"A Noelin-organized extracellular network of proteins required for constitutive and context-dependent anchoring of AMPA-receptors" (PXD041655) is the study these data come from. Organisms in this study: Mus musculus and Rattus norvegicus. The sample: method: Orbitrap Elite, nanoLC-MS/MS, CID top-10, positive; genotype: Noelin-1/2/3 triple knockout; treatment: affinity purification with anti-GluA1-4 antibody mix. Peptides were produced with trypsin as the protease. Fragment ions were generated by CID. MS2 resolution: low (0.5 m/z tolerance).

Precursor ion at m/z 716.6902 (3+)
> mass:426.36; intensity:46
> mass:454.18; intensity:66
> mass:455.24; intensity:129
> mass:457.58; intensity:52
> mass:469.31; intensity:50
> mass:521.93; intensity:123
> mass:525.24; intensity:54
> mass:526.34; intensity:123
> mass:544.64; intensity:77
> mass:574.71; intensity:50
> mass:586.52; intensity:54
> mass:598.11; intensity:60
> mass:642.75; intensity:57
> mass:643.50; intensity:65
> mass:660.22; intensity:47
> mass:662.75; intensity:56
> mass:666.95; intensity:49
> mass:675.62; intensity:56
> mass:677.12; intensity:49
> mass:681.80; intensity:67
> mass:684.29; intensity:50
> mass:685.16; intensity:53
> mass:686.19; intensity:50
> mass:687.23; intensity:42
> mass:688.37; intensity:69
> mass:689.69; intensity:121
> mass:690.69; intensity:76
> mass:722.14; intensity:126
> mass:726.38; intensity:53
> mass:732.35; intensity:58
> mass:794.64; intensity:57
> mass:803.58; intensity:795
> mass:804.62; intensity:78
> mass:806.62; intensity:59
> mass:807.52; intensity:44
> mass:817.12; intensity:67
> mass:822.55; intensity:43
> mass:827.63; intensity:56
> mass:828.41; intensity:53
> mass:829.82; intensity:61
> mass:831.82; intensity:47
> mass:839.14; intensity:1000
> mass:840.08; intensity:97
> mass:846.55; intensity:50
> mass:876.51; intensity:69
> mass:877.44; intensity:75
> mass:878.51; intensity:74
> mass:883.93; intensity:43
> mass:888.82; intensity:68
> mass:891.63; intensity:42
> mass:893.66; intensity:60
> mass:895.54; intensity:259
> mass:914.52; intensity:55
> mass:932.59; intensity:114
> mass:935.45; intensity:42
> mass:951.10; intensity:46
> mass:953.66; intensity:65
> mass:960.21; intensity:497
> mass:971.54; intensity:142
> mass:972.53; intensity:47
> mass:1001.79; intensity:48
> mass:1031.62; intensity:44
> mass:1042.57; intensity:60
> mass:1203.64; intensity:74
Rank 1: QTEIAYGTLEAGSTKEFFR (confidence 99%)
PTMs: none
Elemental formula: C96H146N24O32
Theoretical neutral mass: 2147.0535 Da
Cleavages seen: 10 of 18
Ion assignments: y3 = 469.31 | y5 = 726.38 | y7 = 914.52 | y8 = 971.54 | y9 = 1042.57 | y9++ = 521.93 | y13++ = 722.14 | y14++ = 803.58 | y15++ = 839.14 | y16++ = 895.54 | y17++ = 960.21 | b4-NH3 = 455.24 | b5-H2O = 525.24 | b5-NH3 = 526.34 | b6-H2O = 688.37 | y8 isotope = 972.53